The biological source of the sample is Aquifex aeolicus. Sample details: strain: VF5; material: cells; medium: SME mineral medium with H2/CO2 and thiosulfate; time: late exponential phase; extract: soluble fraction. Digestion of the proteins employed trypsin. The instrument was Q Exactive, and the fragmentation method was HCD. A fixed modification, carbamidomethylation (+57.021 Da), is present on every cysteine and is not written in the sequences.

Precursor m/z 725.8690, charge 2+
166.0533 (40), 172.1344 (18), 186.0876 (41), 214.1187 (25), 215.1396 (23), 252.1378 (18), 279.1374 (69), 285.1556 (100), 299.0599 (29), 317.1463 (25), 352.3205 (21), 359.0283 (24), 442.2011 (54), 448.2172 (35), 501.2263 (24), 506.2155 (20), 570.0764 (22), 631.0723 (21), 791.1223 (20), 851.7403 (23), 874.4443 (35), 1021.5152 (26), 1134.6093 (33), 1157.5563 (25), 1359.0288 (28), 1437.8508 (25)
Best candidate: TSQIFHTGEGVFK 90%
Modifications: none | Formula: C66H99N17O20 | Calculated mass: 1449.7252 Da | Backbone bonds with an ion: 4 of 12 | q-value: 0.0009 | From protein: Anthranilate synthase component II (trpG, O66825) | Position in protein: 105-117 | Protein's organism: Aquifex aeolicus | Order not shown by the fragments: T1-Q3, H6-V11, F12-K13
Marked peaks:
- 874.4443: y8
- 1134.6093: y10
- 1021.5152: y9
- 317.1463: b3
- 1157.5563: b11